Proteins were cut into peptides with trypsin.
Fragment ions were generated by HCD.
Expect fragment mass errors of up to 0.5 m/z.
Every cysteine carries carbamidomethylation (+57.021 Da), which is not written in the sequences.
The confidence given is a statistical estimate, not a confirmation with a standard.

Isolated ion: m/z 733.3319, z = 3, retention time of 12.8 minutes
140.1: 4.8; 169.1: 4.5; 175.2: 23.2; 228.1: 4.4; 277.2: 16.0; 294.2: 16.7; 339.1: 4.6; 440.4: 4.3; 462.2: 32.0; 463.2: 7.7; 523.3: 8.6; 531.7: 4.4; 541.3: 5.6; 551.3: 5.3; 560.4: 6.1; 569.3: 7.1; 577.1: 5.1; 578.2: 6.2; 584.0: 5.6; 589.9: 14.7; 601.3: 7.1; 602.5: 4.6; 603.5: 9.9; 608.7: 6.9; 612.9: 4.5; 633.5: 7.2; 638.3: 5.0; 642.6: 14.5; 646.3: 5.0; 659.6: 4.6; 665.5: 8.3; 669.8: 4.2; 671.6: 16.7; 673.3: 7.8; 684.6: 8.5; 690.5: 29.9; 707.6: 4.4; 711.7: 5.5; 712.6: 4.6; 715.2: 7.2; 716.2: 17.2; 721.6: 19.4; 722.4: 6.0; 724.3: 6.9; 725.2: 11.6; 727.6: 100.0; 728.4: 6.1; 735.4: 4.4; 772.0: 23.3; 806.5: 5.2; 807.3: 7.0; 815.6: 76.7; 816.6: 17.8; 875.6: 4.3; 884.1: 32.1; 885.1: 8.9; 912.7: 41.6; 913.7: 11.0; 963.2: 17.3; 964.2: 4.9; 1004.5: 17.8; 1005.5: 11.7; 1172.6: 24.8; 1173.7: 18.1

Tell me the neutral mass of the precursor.
2196.974 Da, calculated as (m/z − 1.00728) × 3.

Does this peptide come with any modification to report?
No, none to report.

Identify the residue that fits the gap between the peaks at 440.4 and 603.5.
The difference is 163.1, which corresponds to tyrosine (Y), residue mass 163.1.

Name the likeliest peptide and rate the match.
EGSTGHSYNQYSQRYHQR, probability 99%

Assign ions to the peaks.
b2-H2O 169.1 | y1 175.2 | y3 440.4 | b6-H2O 551.3 | y13 3+ 589.9 | y4 603.5 | b11 2+ 612.9 | y9 2+ 633.5 | b7-H2O 638.3 | y15 3+ 642.6 | y16 3+ 671.6 | y10 2+ or y17 3+ 690.5 | prec-H2O 3+ 727.6 | y11 2+ 772.0 | y12 2+ 815.6 | y13 2+ 884.1 | y14 2+ 912.7 | y15 2+ 963.2

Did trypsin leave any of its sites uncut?
missed=1; after R14.

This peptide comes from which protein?
Fibronectin (FN1, A0A8D1VDG8), residues 2435 to 2452 (shared; other genes: 4).

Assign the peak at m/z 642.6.
The peak at m/z 642.6 comes from y15 3+, that is, the last 15 residues (TGHSYNQYSQRYHQR), charge 3+.

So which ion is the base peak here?
That peak, m/z 727.6, is prec-H2O 3+: the whole peptide after loss of water.